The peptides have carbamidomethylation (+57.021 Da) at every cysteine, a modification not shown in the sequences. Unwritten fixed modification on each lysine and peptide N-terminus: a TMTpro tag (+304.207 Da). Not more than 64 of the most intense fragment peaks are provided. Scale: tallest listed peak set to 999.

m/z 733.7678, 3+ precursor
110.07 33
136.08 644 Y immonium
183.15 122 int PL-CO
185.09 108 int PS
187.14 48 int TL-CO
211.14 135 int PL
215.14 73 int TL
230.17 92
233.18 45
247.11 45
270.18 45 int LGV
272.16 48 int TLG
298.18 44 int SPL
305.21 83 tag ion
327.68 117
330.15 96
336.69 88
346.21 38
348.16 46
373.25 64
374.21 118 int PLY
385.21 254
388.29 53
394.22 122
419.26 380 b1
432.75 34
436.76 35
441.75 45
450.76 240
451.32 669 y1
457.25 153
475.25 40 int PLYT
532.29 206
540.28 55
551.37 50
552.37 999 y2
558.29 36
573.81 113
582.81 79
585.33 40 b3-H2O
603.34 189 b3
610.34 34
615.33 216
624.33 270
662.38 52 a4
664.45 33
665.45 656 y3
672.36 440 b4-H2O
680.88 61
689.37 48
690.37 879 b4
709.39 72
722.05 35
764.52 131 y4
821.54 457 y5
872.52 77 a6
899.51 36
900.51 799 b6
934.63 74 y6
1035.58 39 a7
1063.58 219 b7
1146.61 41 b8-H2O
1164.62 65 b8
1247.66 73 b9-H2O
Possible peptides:
1. NPSSPLYTTLGVITK (99%)
Mods: only the fixed ones
Chemical formula: C88[13C]14H169N19[15N]4O29
Theoretical neutral mass: 2198.2808 Da
Matched intensity: 73%
Bond coverage: 12 of 14
Measured neutral mass: 2198.282 Da
Residues whose order the peaks leave open: P2-S3, P5-L6

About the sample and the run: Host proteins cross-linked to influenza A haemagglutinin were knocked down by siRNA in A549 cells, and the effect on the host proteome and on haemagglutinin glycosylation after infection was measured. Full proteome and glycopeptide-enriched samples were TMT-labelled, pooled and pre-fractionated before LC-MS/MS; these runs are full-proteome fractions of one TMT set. The sample: organism: Homo sapiens; influenza A virus; strain: A549; material: cells; fraction: F13. Protein digestion was performed with trypsin. Acquired with HCD fragmentation.